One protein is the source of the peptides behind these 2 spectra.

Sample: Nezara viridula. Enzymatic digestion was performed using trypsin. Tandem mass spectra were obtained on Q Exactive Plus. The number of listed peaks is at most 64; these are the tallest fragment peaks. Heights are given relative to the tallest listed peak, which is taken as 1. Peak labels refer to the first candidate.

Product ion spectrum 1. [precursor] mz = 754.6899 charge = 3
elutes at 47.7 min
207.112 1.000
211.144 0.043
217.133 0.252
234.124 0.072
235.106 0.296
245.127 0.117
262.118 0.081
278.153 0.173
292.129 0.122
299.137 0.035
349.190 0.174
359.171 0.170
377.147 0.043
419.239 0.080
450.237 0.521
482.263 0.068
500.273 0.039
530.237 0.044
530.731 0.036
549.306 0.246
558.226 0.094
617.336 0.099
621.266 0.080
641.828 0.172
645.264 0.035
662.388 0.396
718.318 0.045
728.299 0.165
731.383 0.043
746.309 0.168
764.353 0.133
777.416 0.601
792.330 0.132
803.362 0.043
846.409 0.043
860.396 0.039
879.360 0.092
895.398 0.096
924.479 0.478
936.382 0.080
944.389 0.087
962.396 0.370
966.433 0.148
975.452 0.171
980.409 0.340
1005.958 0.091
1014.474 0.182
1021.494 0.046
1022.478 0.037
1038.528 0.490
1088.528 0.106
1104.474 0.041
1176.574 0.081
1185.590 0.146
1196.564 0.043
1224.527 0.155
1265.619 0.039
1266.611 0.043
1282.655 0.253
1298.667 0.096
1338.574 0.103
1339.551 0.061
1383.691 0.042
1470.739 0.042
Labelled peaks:
278.153 y(2) +MK
349.190 y(3) +A
450.237 y(4) +T
549.306 y(5) +V
662.388 y(6) +L
777.416 y(7) +D
924.479 y(8) +F
1038.528 y(9) +N
1185.590 y(10) +F
1282.655 y(11) +P
641.828 y(11)++
1383.691 y(12) +T
1470.739 y(13) +S
1014.474 y(17)++
235.106 b(2) +AY
792.330 b(6)
879.360 b(7) +S
980.409 b(8) +T
1224.527 b(10) +PF
1338.574 b(11) +N
1021.494 y(9)-NH3
1265.619 y(11)-NH3
860.396 y(15)-NH3++
1005.958 y(17)-NH3++
962.396 b(8)-H2O
530.237 b(9)-H2O++
207.112 a(2)
217.133 internal PF-CO
234.124 internal FN-CO
245.127 internal PF
262.118 internal FN
292.129 internal YQ
359.171 internal PFN
377.147 internal NFD
558.226 internal YQEH
621.266 internal PFNFD
1266.611 y(11)-NH3 iso1
Assignment: AYYQEHSTPFNFDLVTAMK [0.99]

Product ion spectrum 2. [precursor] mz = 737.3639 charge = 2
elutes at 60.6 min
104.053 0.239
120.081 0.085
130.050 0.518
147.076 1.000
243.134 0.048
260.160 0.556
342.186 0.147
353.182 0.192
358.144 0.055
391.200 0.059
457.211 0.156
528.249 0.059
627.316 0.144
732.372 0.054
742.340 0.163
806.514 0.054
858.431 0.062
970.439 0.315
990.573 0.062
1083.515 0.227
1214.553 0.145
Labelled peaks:
147.076 y(1) +Q
260.160 y(2) +L
391.200 y(3) +M
732.372 y(6) +PML
528.249 b(5)
627.316 b(6) +V
742.340 b(7) +D
970.439 b(9) +PM
1083.515 b(10) +L
1214.553 b(11) +M
130.050 y(1)-NH3
243.134 y(2)-NH3
342.186 internal PML
358.144 internal PEM
457.211 internal PEMV
104.053 M immonium
Assignment: LGPEMVDPMLMLQ [0.99]

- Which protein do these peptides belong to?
  alpha-glucosidase (NEZAVI_LOCUS11507, A0A9P0MRX4).

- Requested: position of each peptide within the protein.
  AYYQEHSTPFNFDLVTAMK (305-323), LGPEMVDPMLMLQ (364-376).

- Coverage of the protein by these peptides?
  32 of 562 residues, which is 6%.